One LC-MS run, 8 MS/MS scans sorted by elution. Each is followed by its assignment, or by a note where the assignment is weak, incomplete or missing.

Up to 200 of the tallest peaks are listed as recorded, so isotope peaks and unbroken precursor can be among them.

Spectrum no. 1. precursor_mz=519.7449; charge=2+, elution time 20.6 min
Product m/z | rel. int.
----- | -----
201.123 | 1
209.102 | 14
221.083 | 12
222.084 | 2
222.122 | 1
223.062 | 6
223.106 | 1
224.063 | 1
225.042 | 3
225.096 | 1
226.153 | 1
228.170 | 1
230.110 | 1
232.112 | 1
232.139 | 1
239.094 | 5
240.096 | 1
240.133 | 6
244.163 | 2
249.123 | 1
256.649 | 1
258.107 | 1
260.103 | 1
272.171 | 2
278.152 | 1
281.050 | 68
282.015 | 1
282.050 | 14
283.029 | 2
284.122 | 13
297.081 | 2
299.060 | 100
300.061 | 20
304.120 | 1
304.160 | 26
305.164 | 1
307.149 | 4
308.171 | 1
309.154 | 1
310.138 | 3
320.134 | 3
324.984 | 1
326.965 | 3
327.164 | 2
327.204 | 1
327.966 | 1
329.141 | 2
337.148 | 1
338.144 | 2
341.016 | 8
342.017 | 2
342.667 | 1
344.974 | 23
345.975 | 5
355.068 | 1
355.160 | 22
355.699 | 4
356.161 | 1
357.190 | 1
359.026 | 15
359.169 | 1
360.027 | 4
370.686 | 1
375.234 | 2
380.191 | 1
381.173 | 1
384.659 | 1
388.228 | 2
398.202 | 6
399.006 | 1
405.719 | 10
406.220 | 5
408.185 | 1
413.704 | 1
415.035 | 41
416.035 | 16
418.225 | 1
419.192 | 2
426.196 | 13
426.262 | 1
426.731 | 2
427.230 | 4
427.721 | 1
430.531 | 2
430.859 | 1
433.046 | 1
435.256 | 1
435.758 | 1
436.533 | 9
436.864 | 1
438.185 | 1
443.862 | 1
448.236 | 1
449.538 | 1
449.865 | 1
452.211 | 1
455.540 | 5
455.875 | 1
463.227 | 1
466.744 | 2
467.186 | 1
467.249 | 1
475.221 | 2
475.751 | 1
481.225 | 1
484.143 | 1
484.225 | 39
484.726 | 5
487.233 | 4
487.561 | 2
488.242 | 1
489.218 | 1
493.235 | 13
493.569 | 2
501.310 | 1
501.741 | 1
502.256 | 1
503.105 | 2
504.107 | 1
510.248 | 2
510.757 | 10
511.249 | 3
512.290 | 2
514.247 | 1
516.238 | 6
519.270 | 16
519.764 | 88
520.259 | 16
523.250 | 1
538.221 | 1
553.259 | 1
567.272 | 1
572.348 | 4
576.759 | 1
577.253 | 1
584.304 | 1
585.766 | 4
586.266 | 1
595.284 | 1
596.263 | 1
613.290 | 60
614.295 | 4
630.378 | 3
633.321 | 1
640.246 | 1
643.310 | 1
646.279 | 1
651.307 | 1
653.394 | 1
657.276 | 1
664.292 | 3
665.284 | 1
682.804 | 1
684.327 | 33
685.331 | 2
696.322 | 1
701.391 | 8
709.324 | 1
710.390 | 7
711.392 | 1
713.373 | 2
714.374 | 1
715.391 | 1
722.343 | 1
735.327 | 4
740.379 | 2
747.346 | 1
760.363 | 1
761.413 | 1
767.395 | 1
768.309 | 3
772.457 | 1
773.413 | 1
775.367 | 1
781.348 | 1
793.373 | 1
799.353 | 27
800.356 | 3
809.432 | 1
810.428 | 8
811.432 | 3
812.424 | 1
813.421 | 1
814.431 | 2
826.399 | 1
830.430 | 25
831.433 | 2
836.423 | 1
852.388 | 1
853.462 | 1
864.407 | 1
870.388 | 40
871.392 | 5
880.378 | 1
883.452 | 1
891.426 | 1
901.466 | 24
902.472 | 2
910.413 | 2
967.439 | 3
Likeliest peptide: EQAPPDPER
Probability: 80%
Other possibilities: another sequence or form (confidence 20%)
Assigned peaks: y2 304.160; y4 516.238; y5 613.290; y5++ 307.149; b2 258.107; b3 329.141; b4 426.196; b5 523.250; b7 735.327; y5-H2O 595.284; y5-NH3 596.263; y8-H2O 891.426; b4-H2O 408.185; a2 230.110; a4 398.202; y2 isotope 305.164; y5 isotope 614.295

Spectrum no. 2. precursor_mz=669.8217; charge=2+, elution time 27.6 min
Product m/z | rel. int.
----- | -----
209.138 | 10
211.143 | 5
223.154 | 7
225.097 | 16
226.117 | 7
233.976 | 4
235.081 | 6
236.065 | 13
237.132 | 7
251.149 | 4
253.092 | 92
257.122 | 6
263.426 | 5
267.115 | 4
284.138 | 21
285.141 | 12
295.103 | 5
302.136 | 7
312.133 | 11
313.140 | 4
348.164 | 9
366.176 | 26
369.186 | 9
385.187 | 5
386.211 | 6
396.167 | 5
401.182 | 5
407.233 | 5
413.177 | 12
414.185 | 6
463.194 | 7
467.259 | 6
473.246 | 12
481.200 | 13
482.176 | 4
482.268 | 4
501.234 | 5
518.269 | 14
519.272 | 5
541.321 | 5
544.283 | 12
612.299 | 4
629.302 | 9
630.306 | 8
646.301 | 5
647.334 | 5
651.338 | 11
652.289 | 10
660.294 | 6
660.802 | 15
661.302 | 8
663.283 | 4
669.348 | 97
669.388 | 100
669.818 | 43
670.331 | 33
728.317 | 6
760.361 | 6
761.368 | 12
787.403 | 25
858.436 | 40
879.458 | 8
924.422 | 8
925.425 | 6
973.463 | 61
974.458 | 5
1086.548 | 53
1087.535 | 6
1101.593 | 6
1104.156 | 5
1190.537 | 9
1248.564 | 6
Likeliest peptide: DHLDAGSVASPNR
Probability: 99%
Other possibilities: none found
Stretches of unproven order: G6-V8, P11-R13
Assigned peaks: y3 386.211; y4 473.246; y5 544.283; y8 787.403; y9 858.436; y10 973.463; y11 1086.548; y12++ 612.299; b2 253.092; b3 366.176; b4 481.200; y3-NH3 369.186; b2-H2O 235.081; b3-H2O 348.164; b4-H2O 463.194; a2 225.097; prec++ 669.818; int(HL-CO) 223.154; int(HL) 251.149; y10 isotope 974.458

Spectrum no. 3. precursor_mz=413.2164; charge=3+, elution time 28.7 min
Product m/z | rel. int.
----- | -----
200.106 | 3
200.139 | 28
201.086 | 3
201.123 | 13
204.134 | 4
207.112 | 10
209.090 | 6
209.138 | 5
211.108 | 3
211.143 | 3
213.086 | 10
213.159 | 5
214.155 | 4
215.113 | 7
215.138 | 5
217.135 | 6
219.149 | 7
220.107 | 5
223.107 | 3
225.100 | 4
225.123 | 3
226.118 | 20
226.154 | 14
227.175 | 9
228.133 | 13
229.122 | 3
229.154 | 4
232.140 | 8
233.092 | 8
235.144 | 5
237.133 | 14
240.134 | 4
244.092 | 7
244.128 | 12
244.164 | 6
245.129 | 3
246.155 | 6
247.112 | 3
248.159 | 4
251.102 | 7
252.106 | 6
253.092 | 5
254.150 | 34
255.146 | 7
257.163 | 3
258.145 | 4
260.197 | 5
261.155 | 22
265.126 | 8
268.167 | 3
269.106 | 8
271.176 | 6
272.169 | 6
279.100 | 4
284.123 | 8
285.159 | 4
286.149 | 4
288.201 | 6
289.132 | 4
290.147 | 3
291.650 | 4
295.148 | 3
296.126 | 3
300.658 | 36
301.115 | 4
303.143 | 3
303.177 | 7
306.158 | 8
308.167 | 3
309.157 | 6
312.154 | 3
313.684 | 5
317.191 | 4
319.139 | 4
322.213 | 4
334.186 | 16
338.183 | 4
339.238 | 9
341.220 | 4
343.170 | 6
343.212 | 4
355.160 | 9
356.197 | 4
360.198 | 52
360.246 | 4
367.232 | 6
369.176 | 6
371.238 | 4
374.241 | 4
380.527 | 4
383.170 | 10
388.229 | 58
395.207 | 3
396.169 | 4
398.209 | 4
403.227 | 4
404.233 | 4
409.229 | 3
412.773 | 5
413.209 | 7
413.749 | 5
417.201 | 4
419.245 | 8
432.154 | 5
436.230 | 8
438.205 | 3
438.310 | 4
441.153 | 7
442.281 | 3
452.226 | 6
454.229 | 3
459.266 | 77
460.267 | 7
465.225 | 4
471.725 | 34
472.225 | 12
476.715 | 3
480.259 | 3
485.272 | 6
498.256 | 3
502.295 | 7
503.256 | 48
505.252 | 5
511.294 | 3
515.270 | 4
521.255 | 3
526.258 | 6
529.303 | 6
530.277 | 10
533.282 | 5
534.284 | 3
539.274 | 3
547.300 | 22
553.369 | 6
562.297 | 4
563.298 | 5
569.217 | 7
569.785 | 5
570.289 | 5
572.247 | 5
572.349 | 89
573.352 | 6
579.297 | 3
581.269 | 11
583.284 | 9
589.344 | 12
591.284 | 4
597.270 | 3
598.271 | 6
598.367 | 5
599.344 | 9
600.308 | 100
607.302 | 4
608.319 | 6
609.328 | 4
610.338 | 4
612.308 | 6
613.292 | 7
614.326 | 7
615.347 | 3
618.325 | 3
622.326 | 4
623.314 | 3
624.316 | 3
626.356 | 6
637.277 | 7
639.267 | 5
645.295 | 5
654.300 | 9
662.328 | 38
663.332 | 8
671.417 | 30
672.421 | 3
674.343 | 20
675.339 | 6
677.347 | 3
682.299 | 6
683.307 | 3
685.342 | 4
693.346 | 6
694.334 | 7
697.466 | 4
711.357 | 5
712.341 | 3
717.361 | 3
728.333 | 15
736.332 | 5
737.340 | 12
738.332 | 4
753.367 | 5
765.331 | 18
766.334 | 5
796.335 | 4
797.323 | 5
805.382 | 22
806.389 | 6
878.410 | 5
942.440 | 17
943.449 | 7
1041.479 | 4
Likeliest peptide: VPVHMGDQINK
Probability: 99%
Other possibilities: none found
Stretches of unproven order: G6-D7, N10-K11
Assigned peaks: y2 261.155; y3 374.241; y4 502.295; y6 674.343; y7 805.382; y8 942.440; y8++ 471.725; y9++ 521.255; y10++ 569.785; y2-NH3 244.128; y4-NH3 485.272; int(GDQ) 301.115; int(PVH) 334.186; int(MGDQ) 432.154; int(HMGD) 441.153; int(PVHM) 465.225; int(PVHMGD) 637.277; y2-NH3 isotope 245.129; y8++ isotope 472.225; y10++ isotope 570.289; y7 isotope 806.389; y8 isotope 943.449

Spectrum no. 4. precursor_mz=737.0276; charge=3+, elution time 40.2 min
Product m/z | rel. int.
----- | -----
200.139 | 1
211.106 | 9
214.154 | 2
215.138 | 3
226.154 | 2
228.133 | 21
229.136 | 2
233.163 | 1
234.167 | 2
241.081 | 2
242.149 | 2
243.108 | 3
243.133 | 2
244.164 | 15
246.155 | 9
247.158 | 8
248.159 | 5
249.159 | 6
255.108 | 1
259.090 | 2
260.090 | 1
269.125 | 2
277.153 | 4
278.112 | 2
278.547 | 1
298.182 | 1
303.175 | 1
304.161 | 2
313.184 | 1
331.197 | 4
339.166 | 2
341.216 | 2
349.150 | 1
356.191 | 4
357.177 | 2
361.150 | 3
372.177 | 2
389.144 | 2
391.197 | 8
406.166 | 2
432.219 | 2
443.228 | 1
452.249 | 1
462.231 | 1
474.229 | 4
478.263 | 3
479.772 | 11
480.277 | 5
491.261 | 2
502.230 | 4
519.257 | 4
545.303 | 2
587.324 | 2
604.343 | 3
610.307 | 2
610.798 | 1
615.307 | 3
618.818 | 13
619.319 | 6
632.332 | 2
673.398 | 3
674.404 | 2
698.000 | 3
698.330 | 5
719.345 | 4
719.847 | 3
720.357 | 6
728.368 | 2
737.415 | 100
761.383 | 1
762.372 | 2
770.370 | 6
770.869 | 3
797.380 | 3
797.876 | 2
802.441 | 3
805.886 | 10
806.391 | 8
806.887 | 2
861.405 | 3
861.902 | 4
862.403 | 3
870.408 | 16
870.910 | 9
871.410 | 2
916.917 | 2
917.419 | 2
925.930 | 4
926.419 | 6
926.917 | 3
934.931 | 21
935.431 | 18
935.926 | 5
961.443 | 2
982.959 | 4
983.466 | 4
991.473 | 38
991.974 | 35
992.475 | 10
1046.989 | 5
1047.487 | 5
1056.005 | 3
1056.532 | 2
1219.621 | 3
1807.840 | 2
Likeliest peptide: VQIEEATSDYDREKLQER
Probability: 99%
Other possibilities: none found
Stretches of unproven order: V1-Q2, T7-D9, Y10-D11, E17-R18
Assigned peaks: y2 304.161; y3 432.219; y4 545.303; y5 673.398; y6 802.441; y7++ 479.772; y9++ 618.818; y12++ 770.370; y13++ 805.886; y14++ 870.408; y15++ 934.931; y16++ 991.473; b2 228.133; b3 341.216; y8-NH3 1056.532; y9-NH3++ 610.307; y13-NH3++ 797.380; y14-H2O++ 861.405; y14-NH3++ 861.902; y15-H2O++ 925.930; y15-NH3++ 926.419; y16-NH3++ 982.959; y17-NH3++ 1046.989; b2-NH3 211.106; b4-H2O 452.249; a2 200.139; int(QI-CO) 214.154; int(IE-CO) 215.138; int(EE-H2O) 241.081; int(QI) 242.149; int(IE) 243.133; int(EE) 259.090; int(IEE) 372.177; b2 isotope 229.136; y7++ isotope 480.277; y9++ isotope 619.319; y5 isotope 674.404; y12++ isotope 770.869; y13-NH3++ isotope 797.876; y13++ isotope 806.391; y13++ 2nd isotope 806.887; y14-NH3++ isotope 862.403; y14++ isotope 870.910; y14++ 2nd isotope 871.410; y15-NH3++ isotope 926.917; y15++ isotope 935.431; y15++ 2nd isotope 935.926; y16-NH3++ isotope 983.466; y16++ isotope 991.974; y16++ 2nd isotope 992.475; y17-NH3++ isotope 1047.487

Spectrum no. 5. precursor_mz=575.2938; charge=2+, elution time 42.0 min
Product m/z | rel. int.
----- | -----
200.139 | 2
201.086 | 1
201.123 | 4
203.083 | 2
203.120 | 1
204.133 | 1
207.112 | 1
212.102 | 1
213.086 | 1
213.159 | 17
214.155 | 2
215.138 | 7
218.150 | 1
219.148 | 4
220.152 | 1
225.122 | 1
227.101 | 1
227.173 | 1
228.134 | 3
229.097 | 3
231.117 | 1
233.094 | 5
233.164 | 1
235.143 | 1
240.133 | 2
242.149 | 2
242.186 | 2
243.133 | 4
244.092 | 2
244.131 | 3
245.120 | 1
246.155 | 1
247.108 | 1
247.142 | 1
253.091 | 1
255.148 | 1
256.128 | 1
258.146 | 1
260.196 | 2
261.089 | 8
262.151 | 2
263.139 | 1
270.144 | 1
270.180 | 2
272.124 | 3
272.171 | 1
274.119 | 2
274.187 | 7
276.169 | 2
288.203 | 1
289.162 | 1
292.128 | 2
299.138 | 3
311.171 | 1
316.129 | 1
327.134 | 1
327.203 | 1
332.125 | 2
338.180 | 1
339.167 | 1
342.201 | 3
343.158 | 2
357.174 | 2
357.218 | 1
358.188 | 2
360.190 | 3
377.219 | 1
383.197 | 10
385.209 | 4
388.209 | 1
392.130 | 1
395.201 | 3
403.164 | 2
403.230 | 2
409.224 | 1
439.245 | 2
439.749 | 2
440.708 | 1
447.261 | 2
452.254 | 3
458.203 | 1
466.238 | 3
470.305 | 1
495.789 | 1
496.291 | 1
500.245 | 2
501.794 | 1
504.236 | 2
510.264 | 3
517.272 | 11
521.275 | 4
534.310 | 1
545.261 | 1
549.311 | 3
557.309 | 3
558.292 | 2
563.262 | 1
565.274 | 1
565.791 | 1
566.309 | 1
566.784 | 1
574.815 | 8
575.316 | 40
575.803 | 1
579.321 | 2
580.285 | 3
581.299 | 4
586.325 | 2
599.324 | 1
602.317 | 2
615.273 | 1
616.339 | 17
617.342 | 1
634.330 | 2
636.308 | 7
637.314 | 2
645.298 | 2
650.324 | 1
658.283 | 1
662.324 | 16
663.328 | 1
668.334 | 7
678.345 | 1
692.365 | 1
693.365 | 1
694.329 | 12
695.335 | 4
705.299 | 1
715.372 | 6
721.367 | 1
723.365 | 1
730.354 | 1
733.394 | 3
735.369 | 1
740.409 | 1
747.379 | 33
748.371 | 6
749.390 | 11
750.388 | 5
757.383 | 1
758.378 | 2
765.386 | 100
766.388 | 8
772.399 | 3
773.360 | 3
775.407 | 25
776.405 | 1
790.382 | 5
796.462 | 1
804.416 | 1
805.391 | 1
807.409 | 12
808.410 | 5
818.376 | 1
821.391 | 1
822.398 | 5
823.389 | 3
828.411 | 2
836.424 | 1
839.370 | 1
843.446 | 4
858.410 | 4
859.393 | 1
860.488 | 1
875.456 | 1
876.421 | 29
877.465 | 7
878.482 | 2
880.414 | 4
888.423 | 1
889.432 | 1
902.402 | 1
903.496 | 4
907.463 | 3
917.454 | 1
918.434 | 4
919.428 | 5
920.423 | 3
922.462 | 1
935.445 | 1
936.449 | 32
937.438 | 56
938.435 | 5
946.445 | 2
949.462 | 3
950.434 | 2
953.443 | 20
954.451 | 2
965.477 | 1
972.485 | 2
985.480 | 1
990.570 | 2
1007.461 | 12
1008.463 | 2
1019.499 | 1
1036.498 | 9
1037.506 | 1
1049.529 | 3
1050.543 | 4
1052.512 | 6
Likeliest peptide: IVGDPSATFSR
Probability: 90%
Other possibilities: none found
Stretches of unproven order: T8-F9, S10-R11
Assigned peaks: y2 262.151; y4 510.264; y5 581.299; y6 668.334; y7 765.386; y7++ 383.197; y8 880.414; y8++ 440.708; y9 937.438; y10 1036.498; b2 213.159; b3 270.180; b4 385.209; y2-NH3 245.120; y6-H2O 650.324; y7-H2O 747.379; y9-H2O 919.428; b8-H2O 723.365; a3 242.186; prec-NH3++ 566.784; int(PSA) 256.128; int(VGD) 272.124; int(PSAT) 357.174; y7 isotope 766.388; y9 isotope 938.435; y10 isotope 1037.506

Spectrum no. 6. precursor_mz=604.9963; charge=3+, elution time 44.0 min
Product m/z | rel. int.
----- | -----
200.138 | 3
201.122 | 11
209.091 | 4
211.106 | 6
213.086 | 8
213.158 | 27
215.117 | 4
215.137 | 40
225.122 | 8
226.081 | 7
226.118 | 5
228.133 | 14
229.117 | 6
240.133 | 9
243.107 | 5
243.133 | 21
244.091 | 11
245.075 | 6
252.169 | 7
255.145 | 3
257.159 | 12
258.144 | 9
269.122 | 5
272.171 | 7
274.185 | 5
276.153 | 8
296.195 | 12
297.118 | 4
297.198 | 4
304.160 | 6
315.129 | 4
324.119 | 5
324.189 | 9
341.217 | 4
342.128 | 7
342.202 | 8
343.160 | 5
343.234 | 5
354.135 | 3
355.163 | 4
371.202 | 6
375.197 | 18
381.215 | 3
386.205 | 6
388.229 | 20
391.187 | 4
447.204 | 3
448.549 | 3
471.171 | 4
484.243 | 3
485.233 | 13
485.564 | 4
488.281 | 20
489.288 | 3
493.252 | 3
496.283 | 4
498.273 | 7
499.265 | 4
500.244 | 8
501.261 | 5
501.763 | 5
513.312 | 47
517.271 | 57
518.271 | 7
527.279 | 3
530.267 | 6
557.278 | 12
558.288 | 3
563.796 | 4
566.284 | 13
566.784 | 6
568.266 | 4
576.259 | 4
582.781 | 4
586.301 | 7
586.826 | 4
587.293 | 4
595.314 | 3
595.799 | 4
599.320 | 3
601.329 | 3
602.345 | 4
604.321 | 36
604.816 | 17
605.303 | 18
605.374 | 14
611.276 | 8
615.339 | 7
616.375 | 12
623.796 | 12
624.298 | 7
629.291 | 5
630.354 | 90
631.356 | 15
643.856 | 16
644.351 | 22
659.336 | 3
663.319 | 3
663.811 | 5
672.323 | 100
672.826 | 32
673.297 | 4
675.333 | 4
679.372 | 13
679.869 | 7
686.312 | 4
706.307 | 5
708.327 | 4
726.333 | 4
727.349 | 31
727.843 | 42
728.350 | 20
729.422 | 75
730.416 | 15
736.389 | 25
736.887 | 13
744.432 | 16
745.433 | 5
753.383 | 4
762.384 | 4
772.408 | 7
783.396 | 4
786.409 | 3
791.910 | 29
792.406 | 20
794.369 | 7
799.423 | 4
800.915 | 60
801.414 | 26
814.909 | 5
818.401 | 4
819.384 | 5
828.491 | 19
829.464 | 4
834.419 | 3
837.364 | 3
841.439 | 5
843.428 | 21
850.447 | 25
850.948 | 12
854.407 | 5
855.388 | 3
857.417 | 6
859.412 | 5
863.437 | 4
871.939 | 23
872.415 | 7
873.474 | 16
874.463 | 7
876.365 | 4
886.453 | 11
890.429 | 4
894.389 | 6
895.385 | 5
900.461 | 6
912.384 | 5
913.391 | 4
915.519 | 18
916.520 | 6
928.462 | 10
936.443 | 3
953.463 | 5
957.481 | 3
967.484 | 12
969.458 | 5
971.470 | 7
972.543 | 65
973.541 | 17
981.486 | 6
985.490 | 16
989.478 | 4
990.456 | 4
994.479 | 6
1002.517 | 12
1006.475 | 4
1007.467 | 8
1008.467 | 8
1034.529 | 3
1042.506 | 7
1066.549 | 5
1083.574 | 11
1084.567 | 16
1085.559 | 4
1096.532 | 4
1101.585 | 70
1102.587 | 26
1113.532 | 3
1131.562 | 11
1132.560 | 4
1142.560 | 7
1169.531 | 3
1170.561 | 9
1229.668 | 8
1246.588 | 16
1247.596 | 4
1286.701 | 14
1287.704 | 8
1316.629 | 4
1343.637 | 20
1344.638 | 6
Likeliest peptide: IVENAGKEGSVVIENVR
Probability: 99%
Other possibilities: none found
Stretches of unproven order: V16-R17
Assigned peaks: y2 274.185; y3 388.229; y4 517.271; y5 630.354; y6 729.422; y7 828.491; y8 915.519; y9 972.543; y10 1101.585; y11 1229.668; y11++ 615.339; y12 1286.701; y12++ 643.856; y13++ 679.372; y14++ 736.389; y15++ 800.915; y16++ 850.447; b2 213.158; b3 342.202; b5 527.279; b8 841.439; b10 985.490; b10++ 493.252; b11 1084.567; y2-NH3 257.159; y3-NH3 371.202; y4-H2O 499.265; y4-NH3 500.244; y10-H2O 1083.574; y15-H2O++ 791.910; b3-H2O 324.189; b10-H2O 967.484; b10-H2O++ 484.243; b11-H2O 1066.549; prec-NH3+++ 599.320; int(VE-CO) 201.122; int(VE-H2O) 211.106; int(IE-CO) 215.137; int(IE-H2O) 225.122; int(EN-H2O) 226.081; int(VE) 229.117; int(KE-H2O) 240.133; int(NAG) 243.107; int(IE) 243.133; int(EN) 244.091; int(KE) 258.144; int(ENA-H2O) 297.118; int(ENA) 315.129; int(VEN) 343.160; int(AGKE) 386.205; y4 isotope 518.271; y5 isotope 631.356; y13++ isotope 679.869; y14++ isotope 736.887; y15-H2O++ isotope 792.406; y15++ isotope 801.414; y16++ isotope 850.948; y8 isotope 916.520; y9 isotope 973.541; y10 isotope 1102.587; y12 isotope 1287.704

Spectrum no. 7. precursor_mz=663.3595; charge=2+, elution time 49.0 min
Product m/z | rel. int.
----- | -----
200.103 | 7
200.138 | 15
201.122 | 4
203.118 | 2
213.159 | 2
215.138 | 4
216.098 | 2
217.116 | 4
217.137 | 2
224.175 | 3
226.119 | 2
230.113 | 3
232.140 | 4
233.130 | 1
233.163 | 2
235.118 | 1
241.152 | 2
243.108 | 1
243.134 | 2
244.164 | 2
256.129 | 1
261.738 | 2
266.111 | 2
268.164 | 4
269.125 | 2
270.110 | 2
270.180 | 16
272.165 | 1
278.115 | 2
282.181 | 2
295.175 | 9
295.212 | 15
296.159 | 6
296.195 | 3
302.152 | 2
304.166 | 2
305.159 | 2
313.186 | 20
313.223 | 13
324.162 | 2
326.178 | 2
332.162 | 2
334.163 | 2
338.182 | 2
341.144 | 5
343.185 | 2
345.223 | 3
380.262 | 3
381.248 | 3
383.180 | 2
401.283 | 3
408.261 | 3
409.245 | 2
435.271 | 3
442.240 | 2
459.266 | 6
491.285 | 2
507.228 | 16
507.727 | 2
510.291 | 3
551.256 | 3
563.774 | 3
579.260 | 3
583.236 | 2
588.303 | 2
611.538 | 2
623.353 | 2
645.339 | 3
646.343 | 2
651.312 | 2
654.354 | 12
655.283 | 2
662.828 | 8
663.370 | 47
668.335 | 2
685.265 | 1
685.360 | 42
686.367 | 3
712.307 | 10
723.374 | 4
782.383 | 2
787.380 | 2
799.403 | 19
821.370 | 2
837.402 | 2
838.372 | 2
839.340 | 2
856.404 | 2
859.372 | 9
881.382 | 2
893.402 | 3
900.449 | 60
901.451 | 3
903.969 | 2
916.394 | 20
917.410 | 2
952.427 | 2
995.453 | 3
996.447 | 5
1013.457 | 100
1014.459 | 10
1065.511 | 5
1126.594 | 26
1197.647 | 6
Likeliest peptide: QALITNPENIGR
Probability: 99%
Other possibilities: none found
Stretches of unproven order: G11-R12
Assigned peaks: y2 232.140; y3 345.223; y4 459.266; y5 588.303; y6 685.360; y6++ 343.185; y7 799.403; y8 900.449; y11 1197.647; b2 200.103; b3 313.186; y4-NH3 442.240; y6-NH3 668.335; y7-NH3 782.383; b3-H2O 295.175; b3-NH3 296.159; b4-H2O 408.261; b4-NH3 409.245; b5-NH3 510.291; b6-H2O 623.353; prec-H2O++ 654.354; int(NPE) 341.144; y6 isotope 686.367; y8 isotope 901.451

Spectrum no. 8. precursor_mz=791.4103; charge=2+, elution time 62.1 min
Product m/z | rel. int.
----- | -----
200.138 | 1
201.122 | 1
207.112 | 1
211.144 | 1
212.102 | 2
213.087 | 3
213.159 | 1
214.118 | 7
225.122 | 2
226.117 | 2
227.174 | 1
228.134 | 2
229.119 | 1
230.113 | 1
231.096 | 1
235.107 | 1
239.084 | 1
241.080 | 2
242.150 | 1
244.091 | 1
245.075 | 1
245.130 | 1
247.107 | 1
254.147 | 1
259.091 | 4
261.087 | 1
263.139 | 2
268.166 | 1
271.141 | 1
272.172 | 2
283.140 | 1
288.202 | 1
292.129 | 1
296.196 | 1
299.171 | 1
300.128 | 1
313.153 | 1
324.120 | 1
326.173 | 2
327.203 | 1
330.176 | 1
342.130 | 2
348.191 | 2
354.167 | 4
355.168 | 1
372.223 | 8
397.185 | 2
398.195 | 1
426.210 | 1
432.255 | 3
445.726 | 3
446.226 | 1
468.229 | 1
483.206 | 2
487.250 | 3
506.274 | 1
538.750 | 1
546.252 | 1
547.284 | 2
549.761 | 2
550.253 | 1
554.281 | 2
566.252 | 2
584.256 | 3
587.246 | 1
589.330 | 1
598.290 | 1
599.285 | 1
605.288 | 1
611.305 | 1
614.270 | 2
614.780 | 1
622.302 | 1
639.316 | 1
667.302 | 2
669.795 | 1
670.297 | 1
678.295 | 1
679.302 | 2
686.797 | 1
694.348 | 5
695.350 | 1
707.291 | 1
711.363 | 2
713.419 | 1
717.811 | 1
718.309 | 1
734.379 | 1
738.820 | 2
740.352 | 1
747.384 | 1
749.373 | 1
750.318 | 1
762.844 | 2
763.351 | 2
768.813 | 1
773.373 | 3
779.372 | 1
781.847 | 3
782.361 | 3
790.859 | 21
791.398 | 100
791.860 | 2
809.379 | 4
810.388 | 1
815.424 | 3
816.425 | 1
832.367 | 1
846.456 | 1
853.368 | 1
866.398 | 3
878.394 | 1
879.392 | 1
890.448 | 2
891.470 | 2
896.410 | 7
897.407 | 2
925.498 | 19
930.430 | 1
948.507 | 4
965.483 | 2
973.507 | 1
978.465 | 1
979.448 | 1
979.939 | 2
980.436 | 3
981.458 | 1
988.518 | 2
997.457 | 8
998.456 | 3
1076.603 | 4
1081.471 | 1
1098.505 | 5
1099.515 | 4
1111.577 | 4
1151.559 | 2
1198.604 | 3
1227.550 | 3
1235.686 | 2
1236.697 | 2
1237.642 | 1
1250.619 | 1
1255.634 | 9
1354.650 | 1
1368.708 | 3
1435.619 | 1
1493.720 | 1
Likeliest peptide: VNLGSWPDIIDPQK
Probability: 90%
Other possibilities: none found
Stretches of unproven order: V1-N2, P7-D8, P12-K14
Assigned peaks: y3 372.223; y4 487.250; y6 713.419; y8 925.498; y9 1111.577; y10 1198.604; y11 1255.634; y12 1368.708; b2 214.118; b3 327.203; y9-H2O++ 547.284; b6-H2O 639.316; b9-NH3 965.483; int(PDI) 326.173; int(PDIID) 554.281

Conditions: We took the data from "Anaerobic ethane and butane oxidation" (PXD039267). Recorded for this sample: organism: enrichment culture dominated by Candidatus Alkanivorans nitratireducens; material: enrichment culture cells; treatment: butane and nitrate; time: Phase 1 (nitrate reduction); setting: anaerobic bioreactor. Protein digestion was performed with trypsin. The fragmentation method was HCD, and the measurements were made on Q Exactive.